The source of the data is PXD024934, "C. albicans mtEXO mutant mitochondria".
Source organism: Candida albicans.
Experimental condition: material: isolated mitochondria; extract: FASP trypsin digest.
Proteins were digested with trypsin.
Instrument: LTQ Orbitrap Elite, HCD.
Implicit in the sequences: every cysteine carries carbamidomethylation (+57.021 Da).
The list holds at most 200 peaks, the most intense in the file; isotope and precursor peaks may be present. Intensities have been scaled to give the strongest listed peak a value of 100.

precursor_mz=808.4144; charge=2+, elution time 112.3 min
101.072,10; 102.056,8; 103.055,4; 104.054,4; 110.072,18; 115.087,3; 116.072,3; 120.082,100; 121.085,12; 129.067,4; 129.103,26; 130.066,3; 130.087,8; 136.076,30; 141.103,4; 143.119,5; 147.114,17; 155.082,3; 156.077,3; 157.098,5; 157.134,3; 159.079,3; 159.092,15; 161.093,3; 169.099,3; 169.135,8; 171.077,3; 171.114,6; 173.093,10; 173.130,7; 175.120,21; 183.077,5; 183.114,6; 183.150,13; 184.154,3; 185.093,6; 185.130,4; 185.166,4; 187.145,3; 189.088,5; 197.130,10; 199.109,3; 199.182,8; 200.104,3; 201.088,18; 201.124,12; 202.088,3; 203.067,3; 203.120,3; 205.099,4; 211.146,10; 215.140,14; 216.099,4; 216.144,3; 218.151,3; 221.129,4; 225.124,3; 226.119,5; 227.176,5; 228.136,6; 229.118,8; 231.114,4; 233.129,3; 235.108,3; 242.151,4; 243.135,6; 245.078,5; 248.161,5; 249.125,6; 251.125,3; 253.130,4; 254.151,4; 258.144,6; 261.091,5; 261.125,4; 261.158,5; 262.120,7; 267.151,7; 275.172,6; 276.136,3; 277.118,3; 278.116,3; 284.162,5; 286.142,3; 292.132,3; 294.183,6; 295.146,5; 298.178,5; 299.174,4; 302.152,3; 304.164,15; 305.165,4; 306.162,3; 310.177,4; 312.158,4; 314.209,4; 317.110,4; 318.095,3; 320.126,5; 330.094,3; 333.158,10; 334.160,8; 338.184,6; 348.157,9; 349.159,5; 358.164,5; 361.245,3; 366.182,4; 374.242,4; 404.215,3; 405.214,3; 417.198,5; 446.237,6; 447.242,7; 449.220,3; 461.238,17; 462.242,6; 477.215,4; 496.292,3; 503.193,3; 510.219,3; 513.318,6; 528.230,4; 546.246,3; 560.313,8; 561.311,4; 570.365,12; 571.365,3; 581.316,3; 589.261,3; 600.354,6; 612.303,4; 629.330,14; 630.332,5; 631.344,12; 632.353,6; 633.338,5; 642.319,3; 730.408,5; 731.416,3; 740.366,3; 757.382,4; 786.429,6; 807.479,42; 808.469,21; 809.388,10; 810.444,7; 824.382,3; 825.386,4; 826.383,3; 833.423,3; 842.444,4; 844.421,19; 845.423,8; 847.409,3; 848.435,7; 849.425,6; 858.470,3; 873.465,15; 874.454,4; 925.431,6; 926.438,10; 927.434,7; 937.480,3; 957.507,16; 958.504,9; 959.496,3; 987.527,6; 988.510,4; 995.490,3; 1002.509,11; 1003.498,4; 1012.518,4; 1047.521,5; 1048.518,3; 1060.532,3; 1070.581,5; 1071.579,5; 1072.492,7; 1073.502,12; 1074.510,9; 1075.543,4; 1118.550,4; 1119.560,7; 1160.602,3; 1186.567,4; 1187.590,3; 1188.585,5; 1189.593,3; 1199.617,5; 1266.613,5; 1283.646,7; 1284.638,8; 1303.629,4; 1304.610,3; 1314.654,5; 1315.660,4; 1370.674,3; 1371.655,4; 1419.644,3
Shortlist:
* TSLDEILSQPIDER - 90%
Elemental formula: C68H114N18O27
Calculated monoisotopic mass: 1614.8101 Da
Bond coverage: 10 of 13
From protein: alanine--glyoxylate transaminase (FOB64_002844, A0A8H6F3A5)
Precursor neutral mass: 1614.814 Da
Peak identities:
mz,ion
175.120,y1
304.164,y2
629.330,y5
757.382,y6
844.421,y7
957.507,y8
1070.581,y9
1199.617,y10
1314.654,y11
189.088,b2
417.198,b4
546.246,b5
612.303,y5-NH3
740.366,y6-NH3
171.077,b2-H2O
284.162,b3-H2O
528.230,b5-H2O
161.093,a2
101.072,immonium Q
102.056,immonium E
305.165,y2 13C
630.332,y5 13C
845.423,y7 13C
958.504,y8 13C
1071.579,y9 13C
1315.660,y11 13C